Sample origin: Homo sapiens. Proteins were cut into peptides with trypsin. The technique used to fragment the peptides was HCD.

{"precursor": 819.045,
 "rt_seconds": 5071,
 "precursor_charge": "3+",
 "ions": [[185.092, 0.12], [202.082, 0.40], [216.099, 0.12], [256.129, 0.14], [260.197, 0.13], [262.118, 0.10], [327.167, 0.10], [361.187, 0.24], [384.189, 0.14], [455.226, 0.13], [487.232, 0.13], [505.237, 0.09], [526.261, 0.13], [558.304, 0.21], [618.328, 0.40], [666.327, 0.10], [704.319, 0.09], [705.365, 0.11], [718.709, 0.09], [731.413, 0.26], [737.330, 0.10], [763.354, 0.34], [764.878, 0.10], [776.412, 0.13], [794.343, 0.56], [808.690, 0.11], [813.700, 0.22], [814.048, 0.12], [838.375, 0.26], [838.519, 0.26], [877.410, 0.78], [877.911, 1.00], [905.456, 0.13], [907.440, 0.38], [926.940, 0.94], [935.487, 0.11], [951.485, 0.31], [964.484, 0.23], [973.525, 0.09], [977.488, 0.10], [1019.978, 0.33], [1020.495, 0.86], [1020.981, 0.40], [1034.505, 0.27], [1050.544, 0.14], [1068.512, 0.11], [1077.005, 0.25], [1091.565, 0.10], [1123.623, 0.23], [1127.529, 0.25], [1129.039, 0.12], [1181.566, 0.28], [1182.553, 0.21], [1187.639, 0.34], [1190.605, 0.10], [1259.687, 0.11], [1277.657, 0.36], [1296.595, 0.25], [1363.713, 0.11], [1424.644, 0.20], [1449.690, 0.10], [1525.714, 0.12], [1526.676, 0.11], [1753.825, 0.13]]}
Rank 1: SNTNWVDITQDFEEAC[Carbamidomethyl]RELK
P(correct): 99%
Alternatives: -
Chemical formula: C104H159N29O38S
Bond coverage: 14 of 19
Source protein: N-alpha-acetyltransferase 35, NatC auxiliary subunit (NAA35, Q5VZE5)
Protein positions: 25-44
Protein's organism: Homo sapiens
Neutral mass: 2454.113 Da
Order not fixed by the main ion series: S1-N2, D7-I8, C16-E18, L19-K20
Ions assigned: 877.911 is y(14)++ iso1 | 926.940 is y(15)++ | 877.410 is y(14)++ | 202.082 is b(2)+ | 763.354 is y(12)++ | 1019.978 is y(16)++ | 1181.566 is y(9)+ | 1034.505 is y(8)+ | 1077.005 is y(17)++ | 1296.595 is y(10)+ | 1127.529 is y(18)++ | 1424.644 is y(11)+ | 776.412 is y(6)+ | 905.456 is y(7)+ | 1753.825 is y(14)+ | 260.197 is y(2)+ | 1525.714 is y(12)+ | 705.365 is y(5)+ | 704.319 is y(11)-NH3++